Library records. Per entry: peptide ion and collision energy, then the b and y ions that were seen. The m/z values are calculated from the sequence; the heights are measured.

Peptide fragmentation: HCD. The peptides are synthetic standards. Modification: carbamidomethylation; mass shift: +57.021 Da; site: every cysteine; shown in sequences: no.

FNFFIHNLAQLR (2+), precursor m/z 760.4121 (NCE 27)
175.119	11	y1
262.119	40	b2
288.203	6	y2
409.187	42	b3
416.262	7	y3
426.246	16	y7++
482.788	11	y8++
487.299	15	y4
556.322	9	y9++
600.383	12	y5
629.856	34	y10++
669.340	9	b5
686.878	9	y11++
714.426	36	y6
806.398	12	b6
851.485	100	y7
920.441	3	b7
964.569	42	y8
1033.525	6	b8
1104.562	2	b9
1111.637	20	y9
1258.705	6	y10

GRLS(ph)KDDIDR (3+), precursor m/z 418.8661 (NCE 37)
175.119	100	y1
214.130	32	b2
290.146	52	y2
327.214	7	b3
403.230	72	y3
518.257	66	y4
633.284	45	y5

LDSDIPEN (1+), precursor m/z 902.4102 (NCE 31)
229.118	5	b2
262.103	5	y2
316.150	5	b3
359.156	100	y3
431.177	22	b4
544.261	3	b5

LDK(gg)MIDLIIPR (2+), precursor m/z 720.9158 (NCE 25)
175.119	5	y1
229.118	6	b2
272.172	100	y2
385.256	57	y3
471.256	32	b3
498.340	14	y4
602.297	32	b4
606.860	68	y9++
611.424	23	y5
664.374	32	y10++
715.381	31	b5
726.451	57	y6
830.408	9	b6
839.535	58	y7
943.492	19	b7
970.575	52	y8
1056.576	52	b8
1169.660	56	b9